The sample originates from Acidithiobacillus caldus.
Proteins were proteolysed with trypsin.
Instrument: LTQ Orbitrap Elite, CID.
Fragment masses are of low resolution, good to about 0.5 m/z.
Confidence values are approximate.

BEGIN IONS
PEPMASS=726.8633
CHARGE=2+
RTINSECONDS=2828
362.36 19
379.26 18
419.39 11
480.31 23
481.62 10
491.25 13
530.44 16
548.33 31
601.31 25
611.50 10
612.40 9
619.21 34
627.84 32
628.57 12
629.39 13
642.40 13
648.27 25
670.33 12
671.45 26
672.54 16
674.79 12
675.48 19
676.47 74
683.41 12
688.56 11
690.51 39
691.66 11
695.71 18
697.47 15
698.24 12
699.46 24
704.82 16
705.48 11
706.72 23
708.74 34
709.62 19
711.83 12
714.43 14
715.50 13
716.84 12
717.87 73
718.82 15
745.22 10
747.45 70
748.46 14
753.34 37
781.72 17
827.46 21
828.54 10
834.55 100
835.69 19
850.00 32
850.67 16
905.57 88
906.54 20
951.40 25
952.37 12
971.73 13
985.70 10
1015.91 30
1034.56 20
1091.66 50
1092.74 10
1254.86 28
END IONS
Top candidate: TPYGEASGPLTFGR
Assignment confidence: secure, 99%
Modifications: none
Elemental formula: C65H97N17O21
Mass error: +5.2 ppm
Explained intensity: 49%
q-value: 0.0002
Neutral mass: 1451.712 Da
Stretches of unproven order: P9-L10, F12-R14
Explained peaks:
ion	m/z
b3+	362.36
y3+	379.26
b4+	419.39
y4+	480.31
b5+	548.33
b6-H2O+	601.31
y12++	627.84
y13++	676.47
y6+	690.51
y6+ isotope	691.66
prec-H2O++	717.87
y7+	747.45
y7+ isotope	748.46
y8+	834.55
y8+ isotope	835.69
y9+	905.57
y9+ isotope	906.54
y10+	1034.56
y11+	1091.66
y11+ isotope	1092.74